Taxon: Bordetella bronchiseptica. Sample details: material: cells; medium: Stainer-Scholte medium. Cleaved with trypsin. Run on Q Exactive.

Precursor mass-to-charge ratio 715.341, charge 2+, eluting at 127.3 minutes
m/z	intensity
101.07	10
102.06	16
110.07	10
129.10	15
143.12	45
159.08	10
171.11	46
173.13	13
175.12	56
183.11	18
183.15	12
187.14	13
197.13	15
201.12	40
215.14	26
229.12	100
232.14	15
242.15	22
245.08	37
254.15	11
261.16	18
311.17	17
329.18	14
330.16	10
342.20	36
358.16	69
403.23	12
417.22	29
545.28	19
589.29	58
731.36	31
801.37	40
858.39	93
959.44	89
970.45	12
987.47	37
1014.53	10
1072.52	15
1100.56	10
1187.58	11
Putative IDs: {"LDELTGPDGELDR": 0.99}
Theoretical neutral mass: 1428.6733 Da
Cleavages seen: 8 of 12
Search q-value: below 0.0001
Observed mass: 1428.667 Da
Order taken from the database: L1-D2, P7-D8, G9-E10, L11-D12
Peaks accounted for:
ion	m/z
y1+	175.12
y3+	403.23
y5+	589.29
y7+	801.37
y8+	858.39
y9+	959.44
y10+	1072.52
b2+	229.12
b3+	358.16
a2+	201.12
a3+	330.16
int TG	159.08
int LT-CO	187.14
int LT-H2O	197.13
int LT	215.14
int DE	245.08
E immonium	102.06
Apparently also in the isolation window: GLASLQQWQGQGR, 2+, precursor 714.87. Ions: b2+ 171.11, y2+ 232.14, b3+ 242.15, b4+ 329.18, y4+ 417.22, y5+ 545.28, y6+ 731.36, y8+ 987.47, y9+ 1100.56, y10+ 1187.58